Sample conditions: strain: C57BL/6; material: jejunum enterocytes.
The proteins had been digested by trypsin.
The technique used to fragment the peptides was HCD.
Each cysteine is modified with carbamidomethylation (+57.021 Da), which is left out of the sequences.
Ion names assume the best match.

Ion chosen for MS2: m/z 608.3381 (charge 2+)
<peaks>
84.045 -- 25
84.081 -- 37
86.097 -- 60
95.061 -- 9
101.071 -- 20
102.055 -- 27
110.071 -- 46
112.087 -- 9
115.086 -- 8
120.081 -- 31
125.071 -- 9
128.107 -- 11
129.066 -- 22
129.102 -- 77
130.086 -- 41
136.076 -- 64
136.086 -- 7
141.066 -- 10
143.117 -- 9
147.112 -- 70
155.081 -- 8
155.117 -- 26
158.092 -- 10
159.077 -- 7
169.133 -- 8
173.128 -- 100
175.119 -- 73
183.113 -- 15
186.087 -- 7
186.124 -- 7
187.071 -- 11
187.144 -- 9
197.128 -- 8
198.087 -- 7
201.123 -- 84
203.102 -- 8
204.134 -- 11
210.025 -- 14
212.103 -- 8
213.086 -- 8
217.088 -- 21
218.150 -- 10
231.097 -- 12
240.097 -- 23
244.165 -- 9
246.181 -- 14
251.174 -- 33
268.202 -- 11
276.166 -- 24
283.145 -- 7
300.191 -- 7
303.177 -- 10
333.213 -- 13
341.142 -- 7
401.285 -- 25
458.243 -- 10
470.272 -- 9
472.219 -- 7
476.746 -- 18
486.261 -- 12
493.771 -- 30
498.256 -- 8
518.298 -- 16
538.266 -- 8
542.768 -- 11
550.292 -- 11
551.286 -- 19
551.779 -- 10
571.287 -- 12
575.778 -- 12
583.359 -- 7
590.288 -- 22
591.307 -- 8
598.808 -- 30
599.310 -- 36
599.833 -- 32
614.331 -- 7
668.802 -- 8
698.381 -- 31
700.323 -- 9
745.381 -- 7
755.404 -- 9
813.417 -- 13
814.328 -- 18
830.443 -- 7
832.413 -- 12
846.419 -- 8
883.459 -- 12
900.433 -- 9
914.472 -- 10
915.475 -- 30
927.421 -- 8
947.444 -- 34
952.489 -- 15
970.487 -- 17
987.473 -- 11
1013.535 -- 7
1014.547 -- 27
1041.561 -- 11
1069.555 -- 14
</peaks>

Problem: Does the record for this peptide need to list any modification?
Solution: Nope.

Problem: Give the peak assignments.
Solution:
m/z 129.102: y1-H2O
m/z 147.112: y1
m/z 86.097: immonium L/I
m/z 130.086: y1-NH3
m/z 84.081: immonium K-NH3
m/z 599.833: parent-NH3^2
m/z 698.381: b6
m/z 102.055: immonium E
m/z 84.045: immonium E-H2O
m/z 101.071: immonium Q
m/z 476.746: b9-H2O^2
m/z 970.487: b9
m/z 518.298: y5
m/z 952.489: b9-H2O
m/z 246.181: y2
m/z 1069.555: b10
m/z 333.213: y3
m/z 883.459: b8
m/z 486.261: y9-NH3^2
m/z 1041.561: y10-H2O
m/z 112.087: immonium R-NH3
m/z 470.272: b4
m/z 755.404: b7
m/z 583.359: b5

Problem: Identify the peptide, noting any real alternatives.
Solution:
#1 RALELDGQSVK 99%

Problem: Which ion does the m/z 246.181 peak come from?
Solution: The peak at m/z 246.181 belongs to y2, i.e. the last 2 residues (VK), charge 1+.

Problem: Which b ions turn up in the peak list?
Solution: b4, b5, b6, b7, b8, b9 and b10.

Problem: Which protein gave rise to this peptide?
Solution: E3 ubiquitin-protein ligase CHIP (Stub1, Q9WUD1), residues 86 to 96.

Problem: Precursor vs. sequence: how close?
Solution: The deviation from the calculated m/z of 608.3382 is -0.2 ppm.